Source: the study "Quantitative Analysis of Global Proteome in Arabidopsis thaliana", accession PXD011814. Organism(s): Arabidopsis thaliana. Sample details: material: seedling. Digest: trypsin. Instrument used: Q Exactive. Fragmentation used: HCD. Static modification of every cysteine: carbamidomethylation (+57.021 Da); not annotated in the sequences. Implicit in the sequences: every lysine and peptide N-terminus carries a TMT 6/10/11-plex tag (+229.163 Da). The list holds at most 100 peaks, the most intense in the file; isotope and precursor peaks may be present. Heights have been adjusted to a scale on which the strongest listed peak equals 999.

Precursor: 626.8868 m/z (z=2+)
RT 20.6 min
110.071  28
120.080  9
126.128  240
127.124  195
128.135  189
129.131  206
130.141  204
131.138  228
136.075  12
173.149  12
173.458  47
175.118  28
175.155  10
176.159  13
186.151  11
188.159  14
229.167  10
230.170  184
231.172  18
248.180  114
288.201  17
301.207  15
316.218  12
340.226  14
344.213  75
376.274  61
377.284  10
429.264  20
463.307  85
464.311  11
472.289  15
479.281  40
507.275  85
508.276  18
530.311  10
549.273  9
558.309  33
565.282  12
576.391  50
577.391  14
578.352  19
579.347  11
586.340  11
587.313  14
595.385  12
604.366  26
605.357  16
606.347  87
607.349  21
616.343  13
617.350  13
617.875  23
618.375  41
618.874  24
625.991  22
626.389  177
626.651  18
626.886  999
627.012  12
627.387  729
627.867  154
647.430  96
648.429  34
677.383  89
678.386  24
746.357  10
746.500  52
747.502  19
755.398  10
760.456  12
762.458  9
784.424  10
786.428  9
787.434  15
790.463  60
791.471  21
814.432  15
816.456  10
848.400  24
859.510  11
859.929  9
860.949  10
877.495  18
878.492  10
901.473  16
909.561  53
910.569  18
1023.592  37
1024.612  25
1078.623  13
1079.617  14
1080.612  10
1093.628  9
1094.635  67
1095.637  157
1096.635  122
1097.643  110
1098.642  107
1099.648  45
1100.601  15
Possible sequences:
- NYVAISK | near certain
PTMs: only the fixed ones; Molecular formula: C52[13C]8H99N11[15N]2O15; Mass error: -0.2 ppm; Intensity explained: 70%; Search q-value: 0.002; Order not shown by the fragments: none
Identified fragments: reporter ion 126.13; reporter ion 127.12; reporter ion 128.14; reporter ion 129.13; reporter ion 130.14; reporter ion 131.14; imm. Y 136.08; whole tag 230.17; whole tag iso1 231.17; a1 316.22; b1 344.21; y1 376.27; y2 463.31; y2 iso1 464.31; a2 479.28; b2 507.28; b2 iso1 508.28; y3 576.39; y3 iso1 577.39; a3 578.35; b3 606.35; b3 iso1 607.35; precursor-H2O^2+ 617.88; precursor-NH3^2+ 618.38; precursor-NH3^2+ iso1 618.87; precursor^2+ 626.89; precursor^2+ iso1 627.39; y4 647.43; y4 iso1 648.43; b4 677.38; b4 iso1 678.39; y5 746.50; y5 iso1 747.50; b5 790.46; b5 iso1 791.47; b6 877.50; b6 iso1 878.49; y6 909.56; y6 iso1 910.57